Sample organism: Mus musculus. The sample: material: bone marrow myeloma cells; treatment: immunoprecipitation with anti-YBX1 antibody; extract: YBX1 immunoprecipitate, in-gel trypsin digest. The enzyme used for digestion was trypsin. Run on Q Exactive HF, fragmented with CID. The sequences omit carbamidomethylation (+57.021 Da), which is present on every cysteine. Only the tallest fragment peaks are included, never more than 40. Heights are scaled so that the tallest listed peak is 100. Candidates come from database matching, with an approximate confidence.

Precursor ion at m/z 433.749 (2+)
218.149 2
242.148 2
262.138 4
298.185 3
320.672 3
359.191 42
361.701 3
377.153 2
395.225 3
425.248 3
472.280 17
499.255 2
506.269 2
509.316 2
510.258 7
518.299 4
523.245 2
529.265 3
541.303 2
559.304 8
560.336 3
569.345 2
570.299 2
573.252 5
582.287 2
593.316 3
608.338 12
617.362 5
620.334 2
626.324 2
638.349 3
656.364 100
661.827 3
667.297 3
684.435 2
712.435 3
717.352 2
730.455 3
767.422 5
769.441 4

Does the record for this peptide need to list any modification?
None to report.

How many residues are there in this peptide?
It contains 8 residues.

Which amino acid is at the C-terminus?
That is lysine (K).

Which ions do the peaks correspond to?
y2 +DK = 262.138, y3 +P = 359.191, y4 +L = 472.280, y5 +S = 559.304, y6 +P = 656.364, y7 +I = 769.441, b4 = 395.225, y5-H2O = 541.303, y6-H2O = 638.349

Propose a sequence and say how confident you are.
PIPSLPDK, 99%

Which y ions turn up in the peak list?
y2, y3, y4, y5, y6 and y7.

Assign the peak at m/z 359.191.
The m/z 359.191 peak is y3, meaning the last 3 residues (PDK), charge 1+.

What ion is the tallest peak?
The peak at m/z 656.364 comes from y6, that is, the last 6 residues (PSLPDK), charge 1+.